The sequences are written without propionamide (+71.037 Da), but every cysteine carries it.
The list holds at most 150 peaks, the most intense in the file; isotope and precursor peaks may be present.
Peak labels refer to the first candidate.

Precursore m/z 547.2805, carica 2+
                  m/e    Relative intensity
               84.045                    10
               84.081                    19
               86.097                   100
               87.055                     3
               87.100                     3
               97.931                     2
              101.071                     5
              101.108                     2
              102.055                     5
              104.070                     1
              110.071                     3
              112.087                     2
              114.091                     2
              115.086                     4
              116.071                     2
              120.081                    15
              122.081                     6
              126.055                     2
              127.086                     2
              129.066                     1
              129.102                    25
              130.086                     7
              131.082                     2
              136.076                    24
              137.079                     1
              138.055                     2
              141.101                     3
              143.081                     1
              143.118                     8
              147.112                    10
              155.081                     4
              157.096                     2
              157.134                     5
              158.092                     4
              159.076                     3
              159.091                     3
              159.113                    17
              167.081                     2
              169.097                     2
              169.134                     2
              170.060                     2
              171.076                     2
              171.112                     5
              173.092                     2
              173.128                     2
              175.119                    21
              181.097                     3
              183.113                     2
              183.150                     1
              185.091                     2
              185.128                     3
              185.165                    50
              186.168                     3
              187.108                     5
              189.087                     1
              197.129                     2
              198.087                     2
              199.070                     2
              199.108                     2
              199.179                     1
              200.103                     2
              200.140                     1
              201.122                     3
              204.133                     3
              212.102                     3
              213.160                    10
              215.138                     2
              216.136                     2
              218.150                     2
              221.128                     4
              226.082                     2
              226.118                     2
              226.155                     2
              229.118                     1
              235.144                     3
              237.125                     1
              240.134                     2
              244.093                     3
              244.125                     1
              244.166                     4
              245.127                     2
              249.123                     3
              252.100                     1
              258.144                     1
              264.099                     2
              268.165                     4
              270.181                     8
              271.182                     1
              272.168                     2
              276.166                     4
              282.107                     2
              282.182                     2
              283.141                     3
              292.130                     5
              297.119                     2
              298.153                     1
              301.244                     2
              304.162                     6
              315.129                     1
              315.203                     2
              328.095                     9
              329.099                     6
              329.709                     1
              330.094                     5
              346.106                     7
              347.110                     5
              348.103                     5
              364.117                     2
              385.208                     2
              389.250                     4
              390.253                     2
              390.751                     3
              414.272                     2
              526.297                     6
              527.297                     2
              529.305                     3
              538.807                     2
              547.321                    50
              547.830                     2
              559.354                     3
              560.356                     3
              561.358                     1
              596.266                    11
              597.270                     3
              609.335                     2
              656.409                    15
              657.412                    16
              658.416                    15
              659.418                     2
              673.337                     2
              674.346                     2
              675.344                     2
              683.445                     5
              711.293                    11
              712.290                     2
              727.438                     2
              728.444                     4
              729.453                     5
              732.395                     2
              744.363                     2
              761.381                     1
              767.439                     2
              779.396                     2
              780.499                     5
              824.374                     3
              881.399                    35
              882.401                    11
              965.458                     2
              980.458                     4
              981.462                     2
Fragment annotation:
m/z 86.097: immonium L/I
m/z 185.165: a2
m/z 881.399: y7
m/z 129.102: VG-28 internal
m/z 136.076: immonium Y
m/z 175.119: y1
m/z 882.401: y7 13C
m/z 711.293: y5
m/z 596.266: y4
m/z 213.160: b2
m/z 84.045: immonium E-18
m/z 270.181: b3
m/z 143.118: GI-28 internal
m/z 304.162: y2
m/z 102.055: immonium E
m/z 171.112: GI internal
m/z 980.458: y8
m/z 158.092: y1-17
m/z 87.100: immonium L/I 13C
m/z 597.270: y4 13C
m/z 186.168: a2 13C
m/z 824.374: y6
m/z 201.122: ID-28 internal
m/z 712.290: y5 13C
m/z 112.087: immonium R-17
m/z 981.462: y8 13C
m/z 385.208: VGID internal
m/z 157.096: VG internal
m/z 229.118: ID internal
m/z 271.182: b3 13C
m/z 137.079: immonium Y 13C
Match: IVGIDYEER, 99%
Formula: C48H76N12O17
Calculated mass: 1092.5451 Da
Bond coverage: 7 of 8
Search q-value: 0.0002
Protein match: Methyltransferase domain-containing protein (PANT1444_LOCUS14950, A0A6T7SUS1)
Position in protein: 79-87

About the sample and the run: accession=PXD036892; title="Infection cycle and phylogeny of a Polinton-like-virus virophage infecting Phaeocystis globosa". Recorded for this sample: method: Q Exactive HF. Digested with trypsin. The method of fragmentation was HCD.